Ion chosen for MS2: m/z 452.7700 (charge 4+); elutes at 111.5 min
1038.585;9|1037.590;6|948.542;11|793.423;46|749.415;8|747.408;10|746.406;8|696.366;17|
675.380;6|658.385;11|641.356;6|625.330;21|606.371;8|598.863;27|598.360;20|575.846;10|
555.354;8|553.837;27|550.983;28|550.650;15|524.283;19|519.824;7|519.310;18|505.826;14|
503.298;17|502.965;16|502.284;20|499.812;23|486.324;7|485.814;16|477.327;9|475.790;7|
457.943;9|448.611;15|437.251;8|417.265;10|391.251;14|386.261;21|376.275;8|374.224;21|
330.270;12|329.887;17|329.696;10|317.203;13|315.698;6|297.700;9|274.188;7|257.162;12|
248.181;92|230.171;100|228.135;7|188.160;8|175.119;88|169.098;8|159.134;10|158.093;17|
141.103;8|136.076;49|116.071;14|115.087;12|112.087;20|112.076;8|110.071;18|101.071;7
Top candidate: (+229.16)-SGQRK(+229.16)PATSYVR
Confidence: firm
Theoretical neutral mass: 1807.0470 Da | Precursor error: +2.1 ppm | Matched intensity: 47% | Protein match: Large ribosomal subunit protein eL28 (Rpl28, P41105) | Organism: Mus musculus | Neutral mass: 1807.051 Da | Stretches of unproven order: none
Annotated peaks:
* 175.119 = y1
* 274.188 = y2
* 437.251 = y3
* 524.283 = y4
* 625.330 = y5
* 696.366 = y6
* 793.423 = y7
* 575.846 = y8²⁺
* 317.203 = b1
* 374.224 = b2
* 502.284 = b3
* 658.385 = b4
* 329.696 = b4²⁺
* 457.943 = b9³⁺
* 158.093 = y1-NH3
* 257.162 = y2-NH3
* 641.356 = b4-NH3
* 499.812 = b5-NH3²⁺
* 101.071 = imm. Q
* 112.087 = imm. R-NH3
* 136.076 = imm. Y
* 230.171 = tag ion

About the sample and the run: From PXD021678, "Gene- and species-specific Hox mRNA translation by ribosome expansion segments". The sample was obtained from Mus musculus. The digest was prepared with trypsin. MS2 spectra: HCD, acquired on LTQ Orbitrap Elite.